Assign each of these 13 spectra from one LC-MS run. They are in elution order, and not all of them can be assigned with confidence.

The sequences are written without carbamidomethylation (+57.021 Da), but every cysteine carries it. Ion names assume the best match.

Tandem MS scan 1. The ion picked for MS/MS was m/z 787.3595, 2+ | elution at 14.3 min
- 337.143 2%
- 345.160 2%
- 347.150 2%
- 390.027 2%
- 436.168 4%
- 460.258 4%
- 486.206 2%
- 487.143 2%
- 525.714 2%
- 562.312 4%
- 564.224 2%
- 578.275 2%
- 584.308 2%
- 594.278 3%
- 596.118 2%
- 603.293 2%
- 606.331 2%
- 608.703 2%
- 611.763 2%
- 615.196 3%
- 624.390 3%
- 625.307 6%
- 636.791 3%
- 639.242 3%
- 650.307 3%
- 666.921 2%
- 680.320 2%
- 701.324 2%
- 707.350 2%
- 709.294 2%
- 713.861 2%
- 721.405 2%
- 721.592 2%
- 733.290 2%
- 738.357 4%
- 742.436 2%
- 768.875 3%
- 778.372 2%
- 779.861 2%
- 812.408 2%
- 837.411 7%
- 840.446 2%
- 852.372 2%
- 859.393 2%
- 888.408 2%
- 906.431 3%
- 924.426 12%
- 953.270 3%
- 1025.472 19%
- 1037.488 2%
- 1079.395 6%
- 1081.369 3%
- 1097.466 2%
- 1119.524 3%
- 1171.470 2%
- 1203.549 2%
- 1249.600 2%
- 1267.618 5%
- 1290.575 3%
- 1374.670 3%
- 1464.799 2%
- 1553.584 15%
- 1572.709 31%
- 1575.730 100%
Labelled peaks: y5 (578.275), y9 (924.426), y10 (1025.472), b3 (436.168), b5 (650.307), y12-NH3 (1249.600)
Best match: FCQLTSTTGTACAR [probable]
Mods: only the fixed ones; Intensity explained: 13%

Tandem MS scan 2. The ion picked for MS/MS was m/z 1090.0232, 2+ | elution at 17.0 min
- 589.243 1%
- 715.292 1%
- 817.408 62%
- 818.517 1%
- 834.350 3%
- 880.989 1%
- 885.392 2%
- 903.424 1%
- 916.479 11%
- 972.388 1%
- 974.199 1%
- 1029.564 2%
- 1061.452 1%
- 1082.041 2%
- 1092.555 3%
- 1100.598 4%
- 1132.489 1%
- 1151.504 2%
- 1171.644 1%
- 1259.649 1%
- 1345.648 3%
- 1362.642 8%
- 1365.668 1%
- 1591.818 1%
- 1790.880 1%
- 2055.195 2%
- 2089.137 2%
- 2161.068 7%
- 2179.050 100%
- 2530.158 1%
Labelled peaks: y7 (817.408), y8 (916.479), y9 (1029.564), y10 (1100.598), y11 (1171.644), y18 (1790.880), b6 (589.243), b9 (834.350), b15 (1362.642), b8-H2O (715.292), b13-H2O (1132.489), parent (2179.050)
Best match: ESTAAEGSTSSAALVPQTTENK [probable]
Mods: none; Intensity explained: 85%

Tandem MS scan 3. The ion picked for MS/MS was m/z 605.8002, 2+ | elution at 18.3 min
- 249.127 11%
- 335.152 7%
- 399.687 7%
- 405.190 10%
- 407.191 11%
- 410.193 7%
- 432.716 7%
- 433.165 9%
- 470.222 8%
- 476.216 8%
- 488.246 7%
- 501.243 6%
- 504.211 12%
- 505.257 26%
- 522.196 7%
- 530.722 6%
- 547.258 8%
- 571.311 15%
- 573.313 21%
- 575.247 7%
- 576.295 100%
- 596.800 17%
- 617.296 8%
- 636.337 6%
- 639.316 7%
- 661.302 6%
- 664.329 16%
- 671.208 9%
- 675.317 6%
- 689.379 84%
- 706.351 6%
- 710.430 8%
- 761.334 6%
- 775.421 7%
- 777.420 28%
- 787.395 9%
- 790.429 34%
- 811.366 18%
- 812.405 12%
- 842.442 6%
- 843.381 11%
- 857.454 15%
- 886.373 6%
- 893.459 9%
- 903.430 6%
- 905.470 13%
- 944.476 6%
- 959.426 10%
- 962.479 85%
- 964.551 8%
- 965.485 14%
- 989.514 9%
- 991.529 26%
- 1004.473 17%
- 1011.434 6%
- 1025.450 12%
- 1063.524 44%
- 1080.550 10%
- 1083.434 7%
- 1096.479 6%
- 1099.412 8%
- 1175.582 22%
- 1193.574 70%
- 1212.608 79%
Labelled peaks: y2 (335.152), y4 (505.257), y5 (576.295), y6 (689.379), y7 (790.429), y8 (905.470), y9 (962.479), y10 (1063.524), b2 (249.127), b7 (706.351), y9-H2O (944.476), b5-H2O (504.211), b6-H2O (617.296), b8-H2O (787.395), parent-H2O++ (596.800)
Best match: FTGDTIAVACR [secure]
Mods: only the fixed ones; Intensity explained: 42%

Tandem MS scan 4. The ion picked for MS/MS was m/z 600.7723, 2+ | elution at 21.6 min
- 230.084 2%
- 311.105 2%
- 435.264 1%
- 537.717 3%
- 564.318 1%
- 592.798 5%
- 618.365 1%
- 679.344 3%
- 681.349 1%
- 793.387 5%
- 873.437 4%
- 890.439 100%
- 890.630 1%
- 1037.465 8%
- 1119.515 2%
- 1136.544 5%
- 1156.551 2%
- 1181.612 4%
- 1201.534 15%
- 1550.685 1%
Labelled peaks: y3 (435.264), y4 (564.318), y5 (679.344), y6 (793.387), y7 (890.439), y8 (1037.465), b2 (311.105)
Best match: YM(ox)PNDELFR [secure]
Mods: oxidation on M2; Intensity explained: 71%

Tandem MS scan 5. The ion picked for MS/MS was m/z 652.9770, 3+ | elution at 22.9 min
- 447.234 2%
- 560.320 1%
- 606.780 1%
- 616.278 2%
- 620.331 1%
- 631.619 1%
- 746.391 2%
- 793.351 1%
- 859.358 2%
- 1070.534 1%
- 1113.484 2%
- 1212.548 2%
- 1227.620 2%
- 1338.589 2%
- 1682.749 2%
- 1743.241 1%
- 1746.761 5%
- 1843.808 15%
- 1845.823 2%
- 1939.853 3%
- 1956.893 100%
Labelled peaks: y6 (859.358), y14 (1746.761), y15 (1843.808), y14-CH4SO (1682.749), parent (1956.893)
Best match: LPYM(ox)VGIGNHEYDYNR [uncertain]

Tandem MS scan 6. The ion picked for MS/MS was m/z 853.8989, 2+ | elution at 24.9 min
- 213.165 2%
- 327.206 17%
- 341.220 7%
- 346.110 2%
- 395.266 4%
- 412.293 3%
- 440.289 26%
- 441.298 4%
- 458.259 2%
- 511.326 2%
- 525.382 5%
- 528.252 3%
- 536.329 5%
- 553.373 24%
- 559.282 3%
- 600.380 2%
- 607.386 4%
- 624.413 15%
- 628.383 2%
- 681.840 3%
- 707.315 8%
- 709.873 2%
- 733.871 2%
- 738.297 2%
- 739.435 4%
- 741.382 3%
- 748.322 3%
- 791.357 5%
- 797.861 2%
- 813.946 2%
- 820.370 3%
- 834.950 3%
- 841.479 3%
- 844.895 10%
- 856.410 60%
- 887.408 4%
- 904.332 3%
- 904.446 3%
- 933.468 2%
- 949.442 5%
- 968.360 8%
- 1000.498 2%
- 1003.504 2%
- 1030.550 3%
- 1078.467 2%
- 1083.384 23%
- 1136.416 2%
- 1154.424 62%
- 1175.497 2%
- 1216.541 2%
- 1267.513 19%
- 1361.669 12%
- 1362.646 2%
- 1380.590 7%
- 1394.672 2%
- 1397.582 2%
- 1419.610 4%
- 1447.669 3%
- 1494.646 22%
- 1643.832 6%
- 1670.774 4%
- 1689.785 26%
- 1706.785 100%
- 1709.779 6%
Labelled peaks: y6 (738.297), y8 (968.360), y9 (1083.384), y10 (1154.424), y11 (1267.513), y12 (1380.590), y13 (1494.646), b2 (213.165), b3 (327.206), b4 (440.289), b5 (553.373), b6 (624.413), b7 (739.435), y10-H2O (1136.416), b6-NH3 (607.386), a4 (412.293), a5 (525.382), parent-H2O++ (844.895), parent (1706.785), int(NLI) (341.220)
Best match: IVNLIADDDDEEM(ox)AK [secure]
Mods: oxidation on M13; Intensity explained: 61%

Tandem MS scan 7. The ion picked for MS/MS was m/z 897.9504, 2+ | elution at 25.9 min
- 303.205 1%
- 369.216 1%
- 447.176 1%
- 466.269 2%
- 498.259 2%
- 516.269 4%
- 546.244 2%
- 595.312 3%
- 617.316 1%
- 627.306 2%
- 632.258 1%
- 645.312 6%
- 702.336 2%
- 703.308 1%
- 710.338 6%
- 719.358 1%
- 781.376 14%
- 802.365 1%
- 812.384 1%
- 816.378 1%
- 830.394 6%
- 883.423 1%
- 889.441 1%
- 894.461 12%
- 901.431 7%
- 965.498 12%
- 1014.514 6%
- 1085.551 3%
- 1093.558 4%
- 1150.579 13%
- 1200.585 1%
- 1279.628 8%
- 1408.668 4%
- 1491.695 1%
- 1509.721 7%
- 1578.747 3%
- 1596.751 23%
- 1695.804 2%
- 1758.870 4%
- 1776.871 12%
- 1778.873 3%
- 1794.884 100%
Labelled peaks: y3 (303.205), y4 (466.269), y5 (595.312), y6 (710.338), y7 (781.376), y8 (894.461), y9 (965.498), y10 (1093.558), y11 (1150.579), y12 (1279.628), y13 (1408.668), y14 (1509.721), y15 (1596.751), y16 (1695.804), b5 (516.269), b6 (645.312), b7 (702.336), b8 (830.394), b9 (901.431), b10 (1014.514), b11 (1085.551), b12 (1200.585), y14-H2O (1491.695), y15-H2O (1578.747), b4-H2O (369.216), b5-H2O (498.259), b6-H2O (627.306), b8-H2O (812.384), b9-H2O (883.423), a6 (617.316), parent-NH3++ (889.441), parent (1794.884), int(STEE) (447.176)
Best match: VVSTEEGQALADEYGVK [secure]
Mods: none; Intensity explained: 91%; From protein: Ras-related protein Rab-1 (AM587_10017679, W2GLB2); Position in protein: 133-149

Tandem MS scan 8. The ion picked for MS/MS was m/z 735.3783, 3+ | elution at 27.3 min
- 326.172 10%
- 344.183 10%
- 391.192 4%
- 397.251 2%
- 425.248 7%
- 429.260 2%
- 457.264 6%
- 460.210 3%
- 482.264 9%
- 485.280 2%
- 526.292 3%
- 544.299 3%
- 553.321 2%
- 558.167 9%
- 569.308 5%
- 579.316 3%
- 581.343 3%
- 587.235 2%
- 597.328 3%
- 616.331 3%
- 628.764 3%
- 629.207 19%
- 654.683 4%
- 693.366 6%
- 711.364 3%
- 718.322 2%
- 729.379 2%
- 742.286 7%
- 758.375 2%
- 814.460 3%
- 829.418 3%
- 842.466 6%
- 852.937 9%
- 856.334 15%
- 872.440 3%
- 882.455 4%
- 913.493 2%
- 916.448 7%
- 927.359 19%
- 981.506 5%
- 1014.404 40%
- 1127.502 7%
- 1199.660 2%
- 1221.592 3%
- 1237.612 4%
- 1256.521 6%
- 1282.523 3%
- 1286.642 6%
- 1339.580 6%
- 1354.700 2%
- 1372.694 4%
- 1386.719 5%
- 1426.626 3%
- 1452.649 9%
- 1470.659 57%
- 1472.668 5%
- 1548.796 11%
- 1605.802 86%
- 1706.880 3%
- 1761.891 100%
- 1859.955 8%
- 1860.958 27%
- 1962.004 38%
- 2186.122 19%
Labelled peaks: y7 (814.460), y11 (1286.642), y12++ (693.366), y13 (1548.796), y14 (1605.802), y15++ (852.937), y16 (1761.891), y17 (1860.958), y18 (1962.004), y18++ (981.506), b3 (344.183), y16-H2O++ (872.440), b3-H2O (326.172), b5-H2O (482.264), parent-H2O+++ (729.379)
Best match: ELTVGVGYVQTQDTLDGRPR [probable]
Mods: none; Intensity explained: 48%

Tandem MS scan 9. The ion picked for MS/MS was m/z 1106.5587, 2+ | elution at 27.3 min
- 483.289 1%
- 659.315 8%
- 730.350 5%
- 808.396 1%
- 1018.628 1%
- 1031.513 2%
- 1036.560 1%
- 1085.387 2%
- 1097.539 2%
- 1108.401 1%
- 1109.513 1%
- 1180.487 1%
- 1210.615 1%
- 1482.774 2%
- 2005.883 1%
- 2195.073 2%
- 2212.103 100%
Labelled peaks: y6 (659.315), y7 (730.350), y16++ (808.396), b5 (483.289), b15 (1482.774), parent-H2O++ (1097.539), parent (2212.103)
Best match: GQLAINNNPLSSSSVAPDANSR [uncertain]

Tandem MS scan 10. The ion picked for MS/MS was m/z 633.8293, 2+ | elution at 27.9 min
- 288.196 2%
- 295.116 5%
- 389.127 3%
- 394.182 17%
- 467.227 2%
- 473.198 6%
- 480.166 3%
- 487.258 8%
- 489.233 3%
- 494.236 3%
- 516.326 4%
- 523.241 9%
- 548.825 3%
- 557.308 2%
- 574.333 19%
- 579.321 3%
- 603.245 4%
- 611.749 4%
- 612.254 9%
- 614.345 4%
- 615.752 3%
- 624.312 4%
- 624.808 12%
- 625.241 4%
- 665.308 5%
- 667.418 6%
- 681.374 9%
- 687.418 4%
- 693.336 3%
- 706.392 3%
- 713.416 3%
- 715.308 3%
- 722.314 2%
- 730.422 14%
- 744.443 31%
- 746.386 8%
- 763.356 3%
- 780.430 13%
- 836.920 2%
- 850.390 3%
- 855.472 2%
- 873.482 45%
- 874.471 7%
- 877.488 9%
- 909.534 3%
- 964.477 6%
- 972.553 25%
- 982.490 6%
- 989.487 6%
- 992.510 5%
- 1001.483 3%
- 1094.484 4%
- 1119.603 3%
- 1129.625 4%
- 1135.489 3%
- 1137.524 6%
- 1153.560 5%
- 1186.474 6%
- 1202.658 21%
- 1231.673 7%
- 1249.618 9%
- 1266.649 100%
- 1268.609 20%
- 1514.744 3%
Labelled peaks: y5 (574.333), y6 (687.418), y7 (744.443), y8 (873.482), y9 (972.553), b2 (295.116), b3 (394.182), b6 (693.336), y5-NH3 (557.308), y8-H2O (855.472)
Best match: M(ox)FVEGISQALR [secure]
Mods: oxidation on M1; Intensity explained: 28%

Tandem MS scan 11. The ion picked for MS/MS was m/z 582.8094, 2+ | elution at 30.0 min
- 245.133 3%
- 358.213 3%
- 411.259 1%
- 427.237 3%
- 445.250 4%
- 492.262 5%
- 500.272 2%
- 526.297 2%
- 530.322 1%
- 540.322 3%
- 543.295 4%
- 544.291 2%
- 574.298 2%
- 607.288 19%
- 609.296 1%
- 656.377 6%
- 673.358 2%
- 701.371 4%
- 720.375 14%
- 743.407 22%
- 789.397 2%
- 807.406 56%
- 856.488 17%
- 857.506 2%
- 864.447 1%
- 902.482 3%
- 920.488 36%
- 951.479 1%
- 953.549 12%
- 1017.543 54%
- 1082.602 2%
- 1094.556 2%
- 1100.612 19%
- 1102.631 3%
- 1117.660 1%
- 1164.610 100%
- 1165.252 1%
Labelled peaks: y4 (492.262), y5 (607.288), y6 (720.375), y7 (807.406), y8 (920.488), y9 (1017.543), b2 (245.133), b3 (358.213), b4 (445.250), b6 (673.358), y6-CH4SO (656.377), y7-CH4SO (743.407), y7-H2O (789.397), y8-CH4SO (856.488), y8-H2O (902.482), y9-CH4SO (953.549), y9-H2O++ (500.272), b4-H2O (427.237), b5-H2O (540.322), parent-NH3++ (574.298), parent (1164.610), int(PLSI) (411.259)
Best match: FPLSIDAVM(ox)R [secure]
Mods: oxidation on M9; Intensity explained: 89%; From protein: Uncharacterized protein (AM588_10001243, W2KKM9); Position in protein: 195-204

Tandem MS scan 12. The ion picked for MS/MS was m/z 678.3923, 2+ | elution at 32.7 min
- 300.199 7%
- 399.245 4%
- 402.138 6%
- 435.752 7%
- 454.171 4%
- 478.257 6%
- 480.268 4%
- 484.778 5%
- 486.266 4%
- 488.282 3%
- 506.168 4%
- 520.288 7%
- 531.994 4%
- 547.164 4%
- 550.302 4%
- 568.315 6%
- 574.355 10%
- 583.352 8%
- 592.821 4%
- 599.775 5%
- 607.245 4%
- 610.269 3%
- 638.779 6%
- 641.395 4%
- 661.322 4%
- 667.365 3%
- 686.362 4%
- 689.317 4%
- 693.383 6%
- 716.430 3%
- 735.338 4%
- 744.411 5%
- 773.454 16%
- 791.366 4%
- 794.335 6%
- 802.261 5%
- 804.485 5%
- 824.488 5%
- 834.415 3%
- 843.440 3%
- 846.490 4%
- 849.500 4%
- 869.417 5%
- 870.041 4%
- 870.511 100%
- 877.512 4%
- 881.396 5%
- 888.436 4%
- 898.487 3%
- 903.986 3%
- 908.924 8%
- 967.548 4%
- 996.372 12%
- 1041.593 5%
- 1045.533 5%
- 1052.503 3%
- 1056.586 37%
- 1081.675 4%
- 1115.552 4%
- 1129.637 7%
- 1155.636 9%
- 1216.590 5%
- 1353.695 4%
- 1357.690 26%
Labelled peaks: y6 (574.355), y8 (716.430), y9 (773.454), y10 (870.511), y10++ (435.752), y11 (1056.586), y12 (1155.636), b4 (486.266), y11-NH3++ (520.288), b7-H2O (693.383)
Best match: SLVWPGAASIAVGK [probable]
Mods: none; Intensity explained: 42%

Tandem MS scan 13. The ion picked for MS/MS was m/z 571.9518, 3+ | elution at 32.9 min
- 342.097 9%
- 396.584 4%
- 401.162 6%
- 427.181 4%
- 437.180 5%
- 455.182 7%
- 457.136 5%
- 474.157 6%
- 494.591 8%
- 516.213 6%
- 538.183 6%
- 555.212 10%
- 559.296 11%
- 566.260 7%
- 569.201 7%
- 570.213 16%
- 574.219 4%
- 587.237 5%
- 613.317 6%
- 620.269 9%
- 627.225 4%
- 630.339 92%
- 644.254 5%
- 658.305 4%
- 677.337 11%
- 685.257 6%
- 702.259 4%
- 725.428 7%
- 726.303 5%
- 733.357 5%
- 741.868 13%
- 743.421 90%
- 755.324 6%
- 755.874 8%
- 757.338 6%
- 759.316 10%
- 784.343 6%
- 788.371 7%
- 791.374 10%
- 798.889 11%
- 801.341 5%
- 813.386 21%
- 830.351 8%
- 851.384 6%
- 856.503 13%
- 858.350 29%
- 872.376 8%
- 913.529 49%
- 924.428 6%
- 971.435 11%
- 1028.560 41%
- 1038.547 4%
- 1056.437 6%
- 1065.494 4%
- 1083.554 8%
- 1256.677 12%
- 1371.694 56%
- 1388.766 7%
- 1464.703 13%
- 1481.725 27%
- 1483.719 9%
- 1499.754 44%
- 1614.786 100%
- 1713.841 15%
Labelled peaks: y4 (559.296), y5 (630.339), y6 (743.421), y7 (856.503), y8 (913.529), y9 (1028.560), y11 (1256.677), y12 (1371.694), y13 (1499.754), y14 (1614.786), b8 (858.350), b9 (971.435), y5-NH3 (613.317), y12-H2O++ (677.337), y13-H2O (1481.725), y13-NH3++ (741.868), y14-H2O++ (798.889), b5-H2O (555.212), a8 (830.351), parent (1713.841)
Best match: VDQDDLDGIIAQFHK [secure]
Mods: none; Intensity explained: 68%

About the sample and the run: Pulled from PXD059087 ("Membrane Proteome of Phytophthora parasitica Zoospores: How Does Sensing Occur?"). Derived from Phytophthora nicotianae. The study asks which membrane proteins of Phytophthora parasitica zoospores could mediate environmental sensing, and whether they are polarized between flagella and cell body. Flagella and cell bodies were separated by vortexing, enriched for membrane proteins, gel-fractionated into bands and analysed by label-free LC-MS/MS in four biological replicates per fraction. Conditions of this sample: material: zoospore flagella membrane fraction; time: zoospore stage; medium: V8 liquid medium, then 2% water agar for 7 days, zoospores released in water; extract: membrane-enriched (Mem-PER), SDS-PAGE gel band in-gel tryptic digest. Digestion was done with trypsin. These spectra were measured on timsTOF Pro.